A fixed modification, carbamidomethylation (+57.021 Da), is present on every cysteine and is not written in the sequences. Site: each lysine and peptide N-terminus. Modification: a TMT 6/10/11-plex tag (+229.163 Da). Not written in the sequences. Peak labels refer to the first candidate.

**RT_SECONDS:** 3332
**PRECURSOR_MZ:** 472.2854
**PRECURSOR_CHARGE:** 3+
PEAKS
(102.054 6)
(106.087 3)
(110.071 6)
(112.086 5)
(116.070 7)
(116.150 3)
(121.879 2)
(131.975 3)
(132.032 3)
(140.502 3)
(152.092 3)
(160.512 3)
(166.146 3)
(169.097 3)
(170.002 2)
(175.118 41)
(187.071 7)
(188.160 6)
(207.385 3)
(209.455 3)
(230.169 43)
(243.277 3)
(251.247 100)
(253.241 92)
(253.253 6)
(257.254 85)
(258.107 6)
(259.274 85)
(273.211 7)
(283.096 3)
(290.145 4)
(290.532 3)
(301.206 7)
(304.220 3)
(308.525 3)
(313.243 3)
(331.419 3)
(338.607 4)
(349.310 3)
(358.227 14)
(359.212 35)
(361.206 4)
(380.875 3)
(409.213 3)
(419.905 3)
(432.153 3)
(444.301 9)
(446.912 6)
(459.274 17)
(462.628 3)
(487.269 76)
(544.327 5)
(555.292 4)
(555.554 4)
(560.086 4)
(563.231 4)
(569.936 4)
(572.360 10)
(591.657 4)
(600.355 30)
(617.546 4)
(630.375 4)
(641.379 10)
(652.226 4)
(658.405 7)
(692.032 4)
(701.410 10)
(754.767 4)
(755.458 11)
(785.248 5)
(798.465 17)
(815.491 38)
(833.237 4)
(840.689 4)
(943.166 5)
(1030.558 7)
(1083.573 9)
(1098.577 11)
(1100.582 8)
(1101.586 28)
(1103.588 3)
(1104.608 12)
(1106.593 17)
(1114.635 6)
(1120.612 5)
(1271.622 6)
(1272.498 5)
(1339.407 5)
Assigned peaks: b3 at 487.269, intact tag at 230.169, y1 at 175.118, y5 at 815.491, b4 at 600.355, a3 at 459.274, y5-NH3 at 798.465, b2 at 358.227, PAKD internal at 641.379, a4 at 572.360, y4-NH3 at 701.410, b1 at 301.206, a1 at 273.211, imm. E at 102.054, y8 at 1114.635, imm. R-NH3 at 112.086, AKD internal at 544.327, y3-NH3 at 630.375, y2 at 290.145
ID: AGEIPAKDR
Probability: 98%
Calculated monoisotopic mass: 1413.8346 Da
Mass error: -0.1 ppm
Bond coverage: 6 of 8
Taxon: Mytilus galloprovincialis
Order taken from the database: P5-K7

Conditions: Sample species: Mytilus galloprovincialis. Conditions of this sample: run type: fraction series; material: gills; mixed conditions: control, solvent control (acetone) and TDCPP 10 µg/L at 7 and 28 days; extract: high pH reversed-phase peptide fraction; fraction: fraction 4. Digestion enzyme: trypsin. Acquisition instrument: LTQ Orbitrap Elite.